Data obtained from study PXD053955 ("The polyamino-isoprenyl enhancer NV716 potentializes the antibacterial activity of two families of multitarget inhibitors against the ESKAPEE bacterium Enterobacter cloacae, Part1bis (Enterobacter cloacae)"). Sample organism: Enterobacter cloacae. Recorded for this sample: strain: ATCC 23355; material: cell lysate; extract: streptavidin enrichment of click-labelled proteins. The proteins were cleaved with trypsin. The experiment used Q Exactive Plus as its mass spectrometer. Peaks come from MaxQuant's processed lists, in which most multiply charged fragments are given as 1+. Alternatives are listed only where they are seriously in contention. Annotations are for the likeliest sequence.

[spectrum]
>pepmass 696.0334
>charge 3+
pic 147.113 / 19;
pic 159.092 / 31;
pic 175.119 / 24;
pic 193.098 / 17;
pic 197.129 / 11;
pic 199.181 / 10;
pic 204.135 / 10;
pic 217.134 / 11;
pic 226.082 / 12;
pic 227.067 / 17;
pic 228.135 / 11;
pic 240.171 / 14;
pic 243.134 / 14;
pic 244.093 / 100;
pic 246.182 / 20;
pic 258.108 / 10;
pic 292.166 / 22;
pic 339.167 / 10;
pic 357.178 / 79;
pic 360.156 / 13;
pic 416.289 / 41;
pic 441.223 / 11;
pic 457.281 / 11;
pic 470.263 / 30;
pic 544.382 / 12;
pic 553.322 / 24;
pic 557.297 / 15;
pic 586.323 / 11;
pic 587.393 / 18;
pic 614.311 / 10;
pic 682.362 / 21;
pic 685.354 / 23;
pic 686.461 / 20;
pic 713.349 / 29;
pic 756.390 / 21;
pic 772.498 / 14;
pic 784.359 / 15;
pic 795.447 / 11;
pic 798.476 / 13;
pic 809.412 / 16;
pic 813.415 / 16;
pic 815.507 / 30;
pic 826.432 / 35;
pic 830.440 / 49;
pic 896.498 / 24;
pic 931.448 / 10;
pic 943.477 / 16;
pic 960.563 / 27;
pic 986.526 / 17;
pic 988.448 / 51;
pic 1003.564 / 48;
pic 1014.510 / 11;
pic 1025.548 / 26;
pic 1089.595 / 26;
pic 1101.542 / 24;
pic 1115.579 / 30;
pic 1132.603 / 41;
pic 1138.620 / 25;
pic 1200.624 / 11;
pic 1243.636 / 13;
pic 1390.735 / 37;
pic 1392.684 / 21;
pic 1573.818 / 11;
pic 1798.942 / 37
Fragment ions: 147.11 -> y1 | 246.18 -> y2 | 416.29 -> y4 | 587.39 -> y5 | 686.46 -> y6 | 815.51 -> y7 | 1003.56 -> y9 | 1132.60 -> y10 | 244.09 -> b2 | 357.18 -> b3 | 470.26 -> b4 | 713.35 -> b6 | 826.43 -> b7 | 798.48 -> y7-NH3 | 1115.58 -> y10-NH3 | 1243.64 -> y11-NH3 | 226.08 -> b2-H2O | 227.07 -> b2-NH3 | 339.17 -> b3-H2O | 809.41 -> b7-NH3 | 685.35 -> a6 | 228.14 -> int(NL) | 243.13 -> int(LE) | 258.11 -> int(QE)
Proposed sequence: DQLLENLQEGMEVK(+43.01)GIVK (90%)
Modifications: carbamylation on K14
Formula: C89H152N24O31S
Theoretical neutral mass: 2085.0776 Da
Precursor mass error: +0.4 ppm
Backbone bonds with an ion: 13 of 17
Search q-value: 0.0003
Protein: 30S ribosomal protein S1 (rpsA, A0A144M1H7)
Location: 183-200
Taxon: Enterobacter cloacae